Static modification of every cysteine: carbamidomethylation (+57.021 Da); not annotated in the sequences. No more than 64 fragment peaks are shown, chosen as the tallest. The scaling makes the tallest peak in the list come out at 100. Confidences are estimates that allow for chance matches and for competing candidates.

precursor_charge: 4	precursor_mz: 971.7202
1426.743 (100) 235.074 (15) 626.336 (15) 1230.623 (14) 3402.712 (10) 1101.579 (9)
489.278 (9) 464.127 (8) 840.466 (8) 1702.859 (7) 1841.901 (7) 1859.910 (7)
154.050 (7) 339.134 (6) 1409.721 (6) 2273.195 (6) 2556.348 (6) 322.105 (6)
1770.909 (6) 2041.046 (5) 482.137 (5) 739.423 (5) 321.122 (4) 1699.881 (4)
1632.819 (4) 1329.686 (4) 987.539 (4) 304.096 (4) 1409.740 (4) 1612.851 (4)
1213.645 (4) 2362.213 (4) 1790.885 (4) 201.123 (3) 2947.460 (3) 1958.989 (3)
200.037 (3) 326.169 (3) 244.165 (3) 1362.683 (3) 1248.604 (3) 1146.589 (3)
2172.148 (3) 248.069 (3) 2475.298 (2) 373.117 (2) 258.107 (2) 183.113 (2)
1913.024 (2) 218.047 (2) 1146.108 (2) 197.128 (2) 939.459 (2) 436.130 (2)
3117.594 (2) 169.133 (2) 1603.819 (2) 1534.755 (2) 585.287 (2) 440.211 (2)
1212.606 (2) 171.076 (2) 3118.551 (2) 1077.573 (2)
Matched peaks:
489.28 y5
626.34 y6
739.42 y7
840.47 y8
987.54 y9
1101.58 y10
1230.62 y11
1329.69 y12
1426.74 y13
1612.85 y15
1699.88 y16
1770.91 y17
2041.05 y20
1077.57 y21^2
1146.11 y22^2
2362.21 y23
2475.30 y24
1409.72 y27^2
2947.46 y28
3117.59 y30
3402.71 y33
235.07 b2
322.11 b3
482.14 b4
1212.61 y11-18
2273.20 y22-18
2556.35 y25-18
171.08 b2-64
258.11 b3-64
304.10 b3-18
464.13 b4-18
169.13 internal VP-28
183.11 internal LS-18
197.13 internal VP
201.12 internal LS
248.07 internal SC
326.17 internal PVE
440.21 internal PVEN
585.29 internal PSTGLE
Suggested sequence: SM[Oxidation]SCPSTGLEEDVLAHIGNVASSVPVENFTIHGGLSR 0.99
Modifications: oxidation on M2 | Elemental formula: C164H263N47O58S2 | Calculated monoisotopic mass: 3882.8517 Da | Precursor mass error: +0.0 ppm | Precursor neutral mass: 3882.852 Da

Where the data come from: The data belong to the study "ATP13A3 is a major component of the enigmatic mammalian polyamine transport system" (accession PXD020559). Source species: Cricetulus griseus. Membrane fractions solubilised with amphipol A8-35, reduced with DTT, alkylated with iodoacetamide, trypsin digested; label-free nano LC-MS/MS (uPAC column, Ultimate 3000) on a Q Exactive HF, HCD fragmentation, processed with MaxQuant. Sample details: strain: CHO cells; material: cells; extract: membrane fraction. Enzyme used for proteolysis: trypsin. The data come from Q Exactive HF. Where isotope peaks gave a fragment's charge, it was converted to its singly charged m/z.